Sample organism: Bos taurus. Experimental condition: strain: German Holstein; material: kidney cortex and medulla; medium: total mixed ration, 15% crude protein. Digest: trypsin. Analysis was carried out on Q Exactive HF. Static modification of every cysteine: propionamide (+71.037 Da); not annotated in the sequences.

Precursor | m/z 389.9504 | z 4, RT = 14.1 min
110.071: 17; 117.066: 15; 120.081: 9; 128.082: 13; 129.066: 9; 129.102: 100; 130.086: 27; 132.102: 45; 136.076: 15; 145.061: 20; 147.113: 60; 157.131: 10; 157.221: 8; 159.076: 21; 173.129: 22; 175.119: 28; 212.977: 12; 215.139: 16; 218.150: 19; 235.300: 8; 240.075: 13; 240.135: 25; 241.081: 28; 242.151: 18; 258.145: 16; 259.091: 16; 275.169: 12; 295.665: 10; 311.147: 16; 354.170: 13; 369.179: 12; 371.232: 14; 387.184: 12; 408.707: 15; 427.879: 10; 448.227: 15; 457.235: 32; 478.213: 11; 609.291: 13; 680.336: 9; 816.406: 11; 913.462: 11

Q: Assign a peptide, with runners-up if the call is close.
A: GSLEKEPPEDKEAK
Confidence: very high, 99%

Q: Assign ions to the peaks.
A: 147.113: y1 +K, 218.150: y2 +A, 816.406: y7, 408.707: y7(2+), 913.462: y8 +P, 457.235: y8(2+), 145.061: b2 +GS, 258.145: b3 +L, 387.184: b4 +E, 129.102: y1-18, 130.086: y1-17, 448.227: y8-18(2+), 240.135: b3-18, 369.179: b4-18, 117.066: a2, 371.232: internal LEK

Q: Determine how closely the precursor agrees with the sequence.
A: Calc. m/z 389.9505, error -0.3 ppm.